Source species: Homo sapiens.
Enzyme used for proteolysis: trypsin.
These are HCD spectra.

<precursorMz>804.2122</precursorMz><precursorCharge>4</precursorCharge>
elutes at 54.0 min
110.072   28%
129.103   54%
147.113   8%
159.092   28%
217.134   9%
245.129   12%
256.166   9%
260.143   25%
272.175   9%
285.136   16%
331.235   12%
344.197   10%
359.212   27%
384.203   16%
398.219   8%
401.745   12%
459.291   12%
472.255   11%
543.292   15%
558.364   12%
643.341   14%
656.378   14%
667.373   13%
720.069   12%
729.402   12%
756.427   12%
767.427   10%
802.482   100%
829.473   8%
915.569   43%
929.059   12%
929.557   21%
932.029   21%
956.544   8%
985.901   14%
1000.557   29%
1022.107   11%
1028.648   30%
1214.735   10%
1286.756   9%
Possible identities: {"MKVFHLSLSQSVVLRHHWILPFVQALK": 0.99}
Molecular formula: C153H241N41O33S | Calculated mass: 3212.8161 Da | Error: +1.1 ppm | Share of listed intensity explained: 89% | From protein: U6 snRNA phosphodiesterase 1 (USB1, Q9BQ65) | Residues: 116-142
Fragment annotation: 110.072 -> imm(H), 129.103 -> y1-H2O, 147.113 -> y1, 159.092 -> imm(W), 245.129 -> b4-NH3^2, 260.143 -> b2, 285.136 -> internal FH, 331.235 -> y3, 344.197 -> internal PFV, 359.212 -> b3, 384.203 -> internal VFH, 398.219 -> internal FHL, 401.745 -> y7^2, 459.291 -> y4, 472.255 -> internal PFVQ, 543.292 -> internal PFVQA, 558.364 -> y5, 643.341 -> b5, 656.378 -> internal PFVQAL, 667.373 -> b17^3, 729.402 -> b18^3, 756.427 -> b6, 802.482 -> y7, 915.569 -> y8, 929.059 -> y15^2, 929.557 -> y15^2 isotope, 932.029 -> b16^2, 956.544 -> b8, 1000.557 -> b17^2, 1022.107 -> y17^2, 1028.648 -> y9, 1214.735 -> y10